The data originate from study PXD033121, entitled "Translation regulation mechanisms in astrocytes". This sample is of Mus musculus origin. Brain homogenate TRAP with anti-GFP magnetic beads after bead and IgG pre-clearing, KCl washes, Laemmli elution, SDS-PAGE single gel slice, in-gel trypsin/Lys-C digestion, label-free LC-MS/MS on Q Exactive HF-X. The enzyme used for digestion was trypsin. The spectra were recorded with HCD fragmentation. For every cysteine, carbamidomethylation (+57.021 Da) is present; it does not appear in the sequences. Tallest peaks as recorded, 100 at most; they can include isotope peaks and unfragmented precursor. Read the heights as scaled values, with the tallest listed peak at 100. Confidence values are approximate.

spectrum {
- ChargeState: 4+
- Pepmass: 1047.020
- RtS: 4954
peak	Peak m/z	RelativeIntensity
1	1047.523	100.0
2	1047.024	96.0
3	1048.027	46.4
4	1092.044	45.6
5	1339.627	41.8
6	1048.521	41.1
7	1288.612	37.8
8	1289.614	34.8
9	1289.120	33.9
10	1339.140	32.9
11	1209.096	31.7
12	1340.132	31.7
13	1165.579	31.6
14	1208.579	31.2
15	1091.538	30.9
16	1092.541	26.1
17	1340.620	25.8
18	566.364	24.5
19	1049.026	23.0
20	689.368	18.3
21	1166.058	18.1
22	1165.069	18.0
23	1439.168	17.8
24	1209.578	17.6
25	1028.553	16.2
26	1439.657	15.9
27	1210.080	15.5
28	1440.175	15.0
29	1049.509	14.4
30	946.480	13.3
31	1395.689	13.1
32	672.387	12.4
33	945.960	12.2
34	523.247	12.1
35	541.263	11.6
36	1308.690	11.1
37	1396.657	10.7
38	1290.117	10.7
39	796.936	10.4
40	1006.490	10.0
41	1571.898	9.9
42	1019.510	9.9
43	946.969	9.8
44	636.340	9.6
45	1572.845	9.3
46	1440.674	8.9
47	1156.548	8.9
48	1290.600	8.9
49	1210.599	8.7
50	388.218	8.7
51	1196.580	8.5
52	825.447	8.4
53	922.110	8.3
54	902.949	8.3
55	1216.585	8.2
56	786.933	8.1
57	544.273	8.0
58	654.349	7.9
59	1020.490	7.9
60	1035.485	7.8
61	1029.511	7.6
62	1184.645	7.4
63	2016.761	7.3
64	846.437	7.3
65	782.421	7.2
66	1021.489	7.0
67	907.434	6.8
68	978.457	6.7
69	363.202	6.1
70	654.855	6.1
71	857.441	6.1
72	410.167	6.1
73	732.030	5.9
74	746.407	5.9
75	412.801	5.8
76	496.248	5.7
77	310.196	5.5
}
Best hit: unknown
Precursor neutral mass: 4184.051 Da